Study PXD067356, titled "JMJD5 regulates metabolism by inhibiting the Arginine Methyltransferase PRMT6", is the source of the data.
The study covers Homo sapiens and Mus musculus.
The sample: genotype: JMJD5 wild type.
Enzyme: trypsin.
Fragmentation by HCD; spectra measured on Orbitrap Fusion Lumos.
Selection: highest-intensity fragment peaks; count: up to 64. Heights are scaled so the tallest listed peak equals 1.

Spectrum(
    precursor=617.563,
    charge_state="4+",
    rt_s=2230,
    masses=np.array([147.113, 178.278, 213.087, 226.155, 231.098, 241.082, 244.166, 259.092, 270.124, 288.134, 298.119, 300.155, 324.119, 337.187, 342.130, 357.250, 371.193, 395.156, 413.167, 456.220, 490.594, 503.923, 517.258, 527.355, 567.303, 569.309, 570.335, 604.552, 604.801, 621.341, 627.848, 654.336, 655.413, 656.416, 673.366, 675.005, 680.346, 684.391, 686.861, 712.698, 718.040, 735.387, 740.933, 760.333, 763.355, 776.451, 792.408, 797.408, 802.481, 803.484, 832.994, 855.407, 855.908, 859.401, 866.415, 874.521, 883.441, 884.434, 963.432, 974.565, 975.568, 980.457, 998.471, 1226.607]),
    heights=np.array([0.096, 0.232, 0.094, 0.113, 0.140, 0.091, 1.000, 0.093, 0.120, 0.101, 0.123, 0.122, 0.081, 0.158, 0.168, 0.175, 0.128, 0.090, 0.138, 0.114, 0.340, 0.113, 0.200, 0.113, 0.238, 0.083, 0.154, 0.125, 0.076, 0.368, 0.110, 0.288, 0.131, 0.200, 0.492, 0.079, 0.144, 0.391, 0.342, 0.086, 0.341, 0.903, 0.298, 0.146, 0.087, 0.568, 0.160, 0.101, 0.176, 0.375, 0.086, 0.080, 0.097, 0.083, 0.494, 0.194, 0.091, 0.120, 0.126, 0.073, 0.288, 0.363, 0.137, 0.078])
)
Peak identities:
| m/z | ion |
|---|---|
| 147.113 | y1 +K |
| 244.166 | y2 +P |
| 673.366 | y6 |
| 337.187 | y6^2+ |
| 621.341 | y11^2+ |
| 686.861 | y12^2+ +M |
| 735.387 | y13^2+ +P |
| 490.594 | y13^3+ |
| 792.408 | y14^2+ +N |
| 718.040 | y19^3+ |
| 884.434 | b7 |
| 998.471 | b8 +N |
| 226.155 | y2-H2O |
| 298.119 | b2-H2O |
| 567.303 | b4-H2O |
| 654.336 | b5-H2O |
| 866.415 | b7-H2O |
| 980.457 | b8-H2O |
| 288.134 | a2 |
| 213.087 | internal PD |
| 456.220 | internal RSPD |
Leading candidate: EWLRSPDNPMNQRAVPFNAPK
Match confidence: 90%
Lower-ranked matches: none close
Molecular formula: C109H167N33O31S; Theoretical neutral mass: 2466.2226 Da; Species: Homo sapiens; Precursor neutral mass: 2466.223 Da
Likely also present: EETAFQAVIPK/2 at m/z 616.83, with b2 259.092, y3 357.250, y5 527.355, y6 655.413, y7 802.481, y9 974.565